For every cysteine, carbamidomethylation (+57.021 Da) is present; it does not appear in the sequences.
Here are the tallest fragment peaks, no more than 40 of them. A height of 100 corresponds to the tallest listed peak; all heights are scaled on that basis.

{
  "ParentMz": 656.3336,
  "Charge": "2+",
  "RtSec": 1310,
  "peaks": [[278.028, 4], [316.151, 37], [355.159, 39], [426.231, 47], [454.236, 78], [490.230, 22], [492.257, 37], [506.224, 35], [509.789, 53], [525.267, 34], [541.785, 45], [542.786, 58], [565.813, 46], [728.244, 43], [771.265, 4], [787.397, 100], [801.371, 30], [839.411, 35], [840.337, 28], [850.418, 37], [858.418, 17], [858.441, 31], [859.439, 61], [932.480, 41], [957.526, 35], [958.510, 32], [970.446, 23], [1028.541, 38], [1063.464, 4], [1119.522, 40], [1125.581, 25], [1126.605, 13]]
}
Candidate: ADPAVAPALDSER
Posterior probability: 0.99
PTMs: none | Theoretical neutral mass: 1310.6466 Da | Precursor error: +4.6 ppm | Intensity explained: 39% | Protein match: Tr-type G domain-containing protein (CHLRE_08g376800v5, A0A2K3DHR8) | Taxon: Chlamydomonas reinhardtii
Ion assignments:
* 316.151 = int. LDS
* 355.159 = b4
* 454.236 = b5
* 506.224 = y4
* 525.267 = b6
* 787.397 = y7
* 858.441 = y8
* 1028.541 = y10
* 1119.522 = b12-18
* 1125.581 = y11

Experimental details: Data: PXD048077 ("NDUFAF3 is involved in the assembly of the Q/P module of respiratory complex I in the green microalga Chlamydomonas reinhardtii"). Organism of origin: Chlamydomonas reinhardtii. The study asks how mitochondrial complex I, including the ferredoxin bridge and carbonic anhydrase domain, is assembled in Chlamydomonas reinhardtii, focusing on the assembly factor NDUFAF3. Mitochondria from a strain with C-terminally 3xFLAG-tagged NDUFAF3 were used for anti-FLAG immunoprecipitations, compared with wild-type mitochondria. Protein G immunoprecipitations with or without TYKY antibodies were also run, and interacting proteins were identified by mass spectrometry. Experimental condition: material: purified mitochondria; extract: immunoprecipitation eluate. Digestion enzyme: trypsin. Measurements were performed with Q Exactive as the instrument.